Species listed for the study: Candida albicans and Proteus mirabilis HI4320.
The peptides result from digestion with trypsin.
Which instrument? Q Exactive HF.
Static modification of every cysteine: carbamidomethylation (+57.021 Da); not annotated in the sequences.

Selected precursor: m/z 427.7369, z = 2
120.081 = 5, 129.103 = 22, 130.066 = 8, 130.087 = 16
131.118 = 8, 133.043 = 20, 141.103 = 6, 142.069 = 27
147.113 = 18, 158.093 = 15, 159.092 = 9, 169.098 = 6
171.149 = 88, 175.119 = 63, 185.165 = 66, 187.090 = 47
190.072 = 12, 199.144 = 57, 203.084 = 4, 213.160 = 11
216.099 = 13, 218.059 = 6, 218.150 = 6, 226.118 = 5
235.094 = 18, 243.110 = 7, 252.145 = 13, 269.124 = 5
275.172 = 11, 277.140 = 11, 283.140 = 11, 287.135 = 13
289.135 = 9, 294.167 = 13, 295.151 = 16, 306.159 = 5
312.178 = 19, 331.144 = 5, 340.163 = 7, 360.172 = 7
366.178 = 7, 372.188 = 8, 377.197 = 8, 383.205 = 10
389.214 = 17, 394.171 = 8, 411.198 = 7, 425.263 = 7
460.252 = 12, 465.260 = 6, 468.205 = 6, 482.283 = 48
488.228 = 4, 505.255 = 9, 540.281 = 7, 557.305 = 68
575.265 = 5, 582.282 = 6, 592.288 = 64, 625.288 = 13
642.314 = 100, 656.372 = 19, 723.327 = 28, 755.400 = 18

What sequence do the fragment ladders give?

Precursor record: m/z 427.7369 | charge 2+ | neutral mass 853.459 Da.

Reading the y ions from the C-terminus, with water plus a proton (19.018) as the start:
y1 175.119: +156.101 = R
y2 312.178: +137.059 = H
y3 425.263: +113.085 = L/I
y4 482.283: +57.020 = G
y5 642.314: +160.031 = C(+57.02)
y6 755.400: +113.086 = L/I
Mass difference, last y ion to MH+: 99.07 = V

The matching sequence is VLCGIHR, which has a calculated mass of 853.459 Da. Note that the steps do not separate L from I.

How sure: high, 99%
Marked peaks: 133.043 immonium C(cam), 158.093 y1-NH3, 175.119 y1, 185.165 a2, 213.160 b2, 294.167 y2-H2O, 295.151 y2-NH3, 312.178 y2, 331.144 internal LCG, 425.263 y3, 465.260 y4-NH3, 468.205 internal CGIH, 482.283 y4, 625.288 y5-NH3, 642.314 y5, 755.400 y6
Probably mixed in: MMSQAMR [z=2] - 306.159 y2, 377.197 y3, 505.255 y4, 592.288 y5, 723.327 y6